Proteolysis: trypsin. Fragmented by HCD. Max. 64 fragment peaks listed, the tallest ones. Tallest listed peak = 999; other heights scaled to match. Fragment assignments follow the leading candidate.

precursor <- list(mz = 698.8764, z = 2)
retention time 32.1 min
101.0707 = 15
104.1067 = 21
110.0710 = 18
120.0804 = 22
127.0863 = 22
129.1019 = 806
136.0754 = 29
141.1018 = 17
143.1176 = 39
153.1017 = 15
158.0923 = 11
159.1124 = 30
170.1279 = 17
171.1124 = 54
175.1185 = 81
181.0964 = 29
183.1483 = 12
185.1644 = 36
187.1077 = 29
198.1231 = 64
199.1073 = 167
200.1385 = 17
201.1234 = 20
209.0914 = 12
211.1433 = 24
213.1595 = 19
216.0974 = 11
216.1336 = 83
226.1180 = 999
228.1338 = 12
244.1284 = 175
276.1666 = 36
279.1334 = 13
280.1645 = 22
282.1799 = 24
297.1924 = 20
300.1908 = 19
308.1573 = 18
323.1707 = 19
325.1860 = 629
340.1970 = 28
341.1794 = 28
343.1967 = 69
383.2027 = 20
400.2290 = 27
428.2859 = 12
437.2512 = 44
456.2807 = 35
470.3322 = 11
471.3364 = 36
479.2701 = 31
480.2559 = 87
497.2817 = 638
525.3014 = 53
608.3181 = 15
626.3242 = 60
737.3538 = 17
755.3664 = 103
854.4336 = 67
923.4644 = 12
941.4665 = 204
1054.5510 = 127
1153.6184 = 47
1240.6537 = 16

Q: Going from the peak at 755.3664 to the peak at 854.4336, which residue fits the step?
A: Delta = 99.0672; match: valine (V) (residue mass 99.0684).

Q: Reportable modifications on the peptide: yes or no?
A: Yes, modified as follows: carbamidomethylation on the N-terminus.

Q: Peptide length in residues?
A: Residues: 12.

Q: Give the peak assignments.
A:
| m/z | ion |
|---|---|
| 175.1185 | y1 |
| 400.2290 | y3 |
| 497.2817 | y4 |
| 626.3242 | y5 |
| 755.3664 | y6 |
| 854.4336 | y7 |
| 941.4665 | y8 |
| 1054.5510 | y9 |
| 1153.6184 | y10 |
| 1240.6537 | y11 |
| 244.1284 | b2 |
| 343.1967 | b3 |
| 456.2807 | b4 |
| 158.0923 | y1-NH3 |
| 383.2027 | y3-NH3 |
| 479.2701 | y4-H2O |
| 480.2559 | y4-NH3 |
| 608.3181 | y5-H2O |
| 737.3538 | y6-H2O |
| 923.4644 | y8-H2O |
| 226.1180 | b2-H2O |
| 325.1860 | b3-H2O |
| 525.3014 | b5-H2O |
| 129.1019 | a1 |
| 216.1336 | a2 |
| 428.2859 | a4 |
| 159.1124 | internal-SV-CO |
| 185.1644 | internal-VI-CO |
| 187.1077 | internal-SV |
| 201.1234 | internal-IS |
| 213.1595 | internal-VI |
| 282.1799 | internal-SVI-H2O |
| 300.1908 | internal-SVI |
| 323.1707 | internal-PPQ |
| 101.0707 | immonium Q |

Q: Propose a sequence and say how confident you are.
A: [Carbamidomethyl]-VSVISVEEPPQR (0.90)

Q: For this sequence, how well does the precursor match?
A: By calculation the m/z is 698.8752, which means an error of +1.8 ppm.

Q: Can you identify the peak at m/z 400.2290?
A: That's y3 at m/z 400.2290, in other words the last 3 residues (PQR), charge 1+.